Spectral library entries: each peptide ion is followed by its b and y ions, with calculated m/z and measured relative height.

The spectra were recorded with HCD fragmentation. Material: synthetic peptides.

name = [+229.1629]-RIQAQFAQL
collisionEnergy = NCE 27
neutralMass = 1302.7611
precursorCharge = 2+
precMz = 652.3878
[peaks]
* 586.84   100.0 (b8^2)
* 522.81   31.0 (b7^2)
* 487.29   12.0 (b6^2)
* 260.16   11.0 (y2)
* 1044.62   9.0 (b7)
* 413.76   6.0 (b5^2)
* 331.20   3.0 (y3)
* 386.27   3.0 (b1)
* 627.41   3.0 (b3)
* 826.51   3.0 (b5)
* 973.58   3.0 (b6)
* 478.27   2.0 (y4)
* 698.45   2.0 (b4)
* 132.10   1.0 (y1)
* 349.73   1.0 (b4^2)
//

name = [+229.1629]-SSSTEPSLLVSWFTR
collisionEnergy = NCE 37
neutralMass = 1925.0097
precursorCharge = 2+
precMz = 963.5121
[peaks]
* 1205.67   100.0 (y10)
* 721.36   89.0 (b5)
* 317.20   31.0 (b1)
* 1018.53   31.0 (b8)
* 175.12   30.0 (y1)
* 592.31   27.0 (b4)
* 1131.61   27.0 (b9)
* 491.27   21.0 (b3)
* 905.44   21.0 (b7)
* 404.23   20.0 (b2)
* 1609.82   18.0 (y14)
* 696.35   16.0 (y5)
* 1230.68   16.0 (b10)
* 1522.79   16.0 (y13)
* 1334.71   15.0 (y11)
* 1317.71   13.0 (b11)
* 795.41   12.0 (y6)
* 1435.76   11.0 (y12)
* 908.50   10.0 (y7)
* 609.31   9.0 (y4)
* 276.17   8.0 (y2)
* 423.24   7.0 (y3)
* 1021.58   7.0 (y8)
* 1751.91   7.0 (b14)
* 1108.61   6.0 (y9)
* 818.41   4.0 (b6)
* 1650.86   2.0 (b13)
//

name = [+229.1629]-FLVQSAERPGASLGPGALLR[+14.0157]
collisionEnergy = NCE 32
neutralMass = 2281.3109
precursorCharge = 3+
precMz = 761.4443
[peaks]
* 580.83   100.0 (b8^2)
* 189.13   93.0 (y1)
* 377.24   43.0 (b1)
* 639.89   38.0 (y13^2)
* 1122.66   37.0 (y12)
* 991.06   36.0 (b18^2)
* 953.55   34.0 (y19^2)
* 934.52   32.0 (b17^2)
* 490.32   31.0 (b2)
* 1047.60   30.0 (b19^2)
* 589.39   27.0 (b3)
* 897.01   26.0 (y18^2)
* 847.47   24.0 (y17^2)
* 561.84   23.0 (y12^2)
* 697.44   21.0 (y7)
* 821.96   20.0 (b14^2)
* 717.45   19.0 (b4)
* 783.44   17.0 (y16^2)
* 793.45   16.0 (b13^2)
* 1004.56   12.0 (b7)
* 736.91   11.0 (b12^2)
* 899.00   11.0 (b16^2)
* 804.48   9.0 (b5)
* 875.52   8.0 (b6)
* 693.39   7.0 (b11^2)
* 810.52   7.0 (y8)
* 739.93   6.0 (y15^2)
* 302.22   4.0 (y2)
* 1025.61   4.0 (y11)
* 320.71   3.0 (y6^2)
* 704.41   3.0 (y14^2)
* 543.36   2.0 (y5)
* 1160.66   2.0 (b8)
//

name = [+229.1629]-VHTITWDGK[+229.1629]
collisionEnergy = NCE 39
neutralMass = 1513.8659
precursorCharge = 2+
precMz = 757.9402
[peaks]
* 433.30   100.0 (y2)
* 329.24   73.0 (b1)
* 466.30   43.0 (b2)
* 835.45   37.0 (y5)
* 567.35   28.0 (b3)
* 376.28   22.0 (y1)
* 948.54   22.0 (y6)
* 548.32   21.0 (y3)
* 680.43   18.0 (b4)
* 734.40   18.0 (y4)
* 1186.64   15.0 (y8)
* 1049.58   12.0 (y7)
* 1082.58   11.0 (b7)
//

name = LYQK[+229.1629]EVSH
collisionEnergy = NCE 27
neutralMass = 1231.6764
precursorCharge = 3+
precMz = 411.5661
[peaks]
* 478.77   100.0 (y6^2)
* 560.30   91.0 (y7^2)
* 414.74   54.0 (y5^2)
* 156.08   53.0 (y1)
* 243.11   44.0 (y2)
* 277.15   16.0 (b2)
* 471.22   11.0 (y4)
* 342.18   6.0 (y3)
* 828.48   4.0 (y5)
//

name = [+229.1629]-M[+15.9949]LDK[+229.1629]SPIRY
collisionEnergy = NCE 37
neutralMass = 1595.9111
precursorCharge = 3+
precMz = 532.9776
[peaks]
* 496.81   100.0 (y6^2)
* 610.86   34.2 (y8^2)
* 525.31   29.3 (b5^2)
* 548.32   21.9 (y4)
* 554.32   20.7 (y7^2)
* 182.08   17.1 (y1)
* 481.79   11.0 (b4^2)
* 630.38   9.8 (b7^2)
* 635.35   9.8 (y5)
* 605.32   8.5 (b3)
* 377.21   6.1 (b1)
* 338.18   4.9 (y2)
* 1146.66   2.4 (b6)
* 490.29   1.2 (b2)
//

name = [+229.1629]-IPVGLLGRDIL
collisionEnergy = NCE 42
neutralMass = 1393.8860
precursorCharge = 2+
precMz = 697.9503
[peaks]
* 343.25   100.0 (b1)
* 1052.65   86.0 (y10)
* 596.40   17.0 (b4)
* 709.48   17.0 (b5)
* 856.53   16.0 (y8)
* 575.86   13.0 (b9^2)
* 573.34   8.0 (y5)
* 955.59   8.0 (y9)
* 686.42   7.0 (y6)
* 539.38   6.0 (b3)
* 440.31   5.0 (b2)
* 822.57   4.0 (b6)
* 518.35   3.0 (b8^2)
* 799.50   3.0 (y7)
* 516.31   2.0 (y4)
* 879.59   2.0 (b7)
* 132.10   1.0 (y1)
* 245.19   1.0 (y2)
//

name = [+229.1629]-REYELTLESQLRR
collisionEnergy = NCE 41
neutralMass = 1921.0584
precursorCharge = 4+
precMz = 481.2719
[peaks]
* 175.12   100.0 (y1)
* 511.28   42.0 (b6^2)
* 404.21   37.0 (b4^2)
* 501.79   34.0 (y8^2)
* 330.20   29.0 (y5^2)
* 460.76   23.0 (b5^2)
* 558.33   22.0 (y9^2)
* 567.82   16.0 (b7^2)
* 659.39   16.0 (y5)
* 451.26   15.0 (y7^2)
* 632.34   14.0 (b8^2)
* 258.16   12.0 (b2^2)
* 193.64   10.0 (b1^2)
* 339.69   8.0 (b3^2)
* 394.72   8.0 (y6^2)
* 807.42   7.0 (b4)
* 331.22   6.0 (y2)
* 622.85   6.0 (y10^2)
* 678.38   4.0 (b3)
* 166.11   2.0 (y2^2)
//

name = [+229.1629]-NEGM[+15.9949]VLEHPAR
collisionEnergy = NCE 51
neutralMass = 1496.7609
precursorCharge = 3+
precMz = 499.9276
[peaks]
* 530.28   100.0 (b3)
* 175.12   51.0 (y1)
* 473.26   51.0 (b2)
* 343.21   49.0 (y3)
* 344.21   47.0 (b1)
* 480.27   19.0 (y4)
* 677.31   15.0 (b4)
* 609.31   8.0 (y5)
* 246.16   6.0 (y2)
* 722.39   4.0 (y6)
* 240.64   3.0 (y4^2)
* 513.26   3.0 (y9^2)
* 776.38   2.0 (b5)
//

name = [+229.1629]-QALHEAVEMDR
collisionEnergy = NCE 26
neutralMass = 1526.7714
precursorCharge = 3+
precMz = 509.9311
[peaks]
* 404.73   100.0 (b5^2)
* 340.21   79.0 (b4^2)
* 542.35   70.0 (b3)
* 720.33   68.0 (y6)
* 440.25   64.0 (b6^2)
* 849.38   62.0 (y7)
* 649.30   34.0 (y5)
* 550.23   30.0 (y4)
* 175.12   28.0 (y1)
* 493.72   26.0 (y8^2)
* 489.78   19.0 (b7^2)
* 554.30   17.0 (b8^2)
* 677.34   16.0 (b10^2)
* 429.27   14.0 (b2)
* 421.19   13.0 (y3)
* 679.41   9.0 (b4)
* 986.44   5.0 (y8)
* 358.23   3.0 (b1)
* 619.82   3.0 (b9^2)
* 290.15   2.0 (y2)
//

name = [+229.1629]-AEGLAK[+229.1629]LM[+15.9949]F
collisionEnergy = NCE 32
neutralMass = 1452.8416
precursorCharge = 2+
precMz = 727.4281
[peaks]
* 571.37   100.0 (b7^2)
* 514.83   80.0 (b6^2)
* 644.89   56.2 (b8^2)
* 430.25   45.0 (b2)
* 301.21   30.0 (b1)
* 671.39   30.0 (b5)
* 600.36   28.8 (b4)
* 1024.61   27.5 (y7)
* 1153.65   22.5 (y8)
* 854.50   16.2 (y5)
* 487.27   15.0 (b3)
* 783.46   10.0 (y4)
* 967.58   7.5 (y6)
* 1028.65   7.5 (b6)
* 426.21   3.8 (y3)
* 1141.73   3.8 (b7)
//

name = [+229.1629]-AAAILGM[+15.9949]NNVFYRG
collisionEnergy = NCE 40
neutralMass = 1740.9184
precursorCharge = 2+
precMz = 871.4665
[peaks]
* 443.28   100.0 (b3)
* 372.24   72.0 (b2)
* 556.37   63.0 (b4)
* 301.21   59.0 (b1)
* 669.45   29.0 (b5)
* 726.47   16.0 (b6)
* 395.20   8.0 (y3)
* 542.27   8.0 (y4)
* 232.14   6.0 (y2)
* 641.34   6.0 (y5)
* 869.43   6.0 (y7)
* 755.38   5.0 (y6)
//

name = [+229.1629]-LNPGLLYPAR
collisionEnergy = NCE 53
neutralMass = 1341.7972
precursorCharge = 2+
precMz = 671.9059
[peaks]
* 457.30   100.0 (b2)
* 175.12   96.0 (y1)
* 611.37   83.0 (b4)
* 343.25   66.0 (b1)
* 343.21   31.0 (y3)
* 724.46   24.0 (b5)
* 506.27   13.0 (y4)
* 554.35   10.0 (b3)
* 886.51   8.0 (y8)
* 246.16   5.0 (y2)
* 619.36   5.0 (y5)
* 837.54   5.0 (b6)
//

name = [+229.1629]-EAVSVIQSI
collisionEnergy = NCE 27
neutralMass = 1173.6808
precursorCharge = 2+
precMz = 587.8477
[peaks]
* 715.42   100.0 (b5)
* 828.50   76.0 (b6)
* 956.56   36.0 (b7)
* 219.13   35.0 (y2)
* 616.35   19.0 (b4)
* 347.19   16.0 (y3)
* 132.10   8.0 (y1)
* 460.28   3.0 (y4)
//